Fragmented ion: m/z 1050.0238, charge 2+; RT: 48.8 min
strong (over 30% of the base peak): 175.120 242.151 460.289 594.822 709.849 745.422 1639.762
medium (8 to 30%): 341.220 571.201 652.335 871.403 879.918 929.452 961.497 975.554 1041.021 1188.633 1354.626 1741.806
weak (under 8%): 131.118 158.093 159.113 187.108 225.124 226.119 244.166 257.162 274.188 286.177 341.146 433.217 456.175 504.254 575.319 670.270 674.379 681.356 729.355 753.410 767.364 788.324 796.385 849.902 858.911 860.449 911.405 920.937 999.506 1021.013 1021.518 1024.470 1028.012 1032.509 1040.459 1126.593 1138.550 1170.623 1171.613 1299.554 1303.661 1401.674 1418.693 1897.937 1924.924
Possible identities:
- IQVPQDDDARTDAVDSVVR (confidence 0.99)
Monoisotopic mass: 2098.0291 Da; Matched intensity: 88%; Bond coverage: 14 of 18; Source protein: Staphylococcal nuclease domain-containing protein 1 (SND1, Q7KZF4); Organism: Homo sapiens; Residues whose order the peaks leave open: I1-Q2, P4-Q5, A9-R10, S16-V17
Peak annotations: 175.120 y1 +R, 274.188 y2 +V, 460.289 y4 +SV, 575.319 y5 +D, 674.379 y6 +V, 745.422 y7 +A, 860.449 y8 +D, 961.497 y9 +T, 1188.633 y11 +AR, 594.822 y11²⁺, 1303.661 y12 +D, 652.335 y12²⁺, 1418.693 y13 +D, 709.849 y13²⁺, 767.364 y14²⁺ +D, 879.918 y16²⁺ +PQ, 929.452 y17²⁺ +V, 242.151 b2 +IQ, 341.220 b3 +V, 681.356 b6 +PQD, 796.385 b7 +D, 911.405 b8 +D, 1138.550 b10 +AR, 1354.626 b12 +TD, 1639.762 b15 +AVD, 1924.924 b18 +SVV, 158.093 y1-NH3, 257.162 y2-NH3, 1170.623 y11-H2O, 1171.613 y11-NH3, 1401.674 y13-NH3, 1741.806 y16-NH3, 871.403 y16-NH3²⁺, 920.937 y17-NH3²⁺, 225.124 b2-NH3, 1041.021 precursor-H2O²⁺, 159.113 internal SV-CO, 187.108 internal SV, 226.119 internal PQ, 286.177 internal SVV, 341.146 internal PQD, 456.175 internal PQDD, 571.201 internal PQDDD

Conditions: Sample source (organism): Homo sapiens. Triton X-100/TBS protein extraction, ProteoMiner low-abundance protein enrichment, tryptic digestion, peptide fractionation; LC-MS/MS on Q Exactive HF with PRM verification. Sample details: material: bladder tissue; method: LC-MS/MS, Q Exactive HF. Ion dissociation was performed by HCD.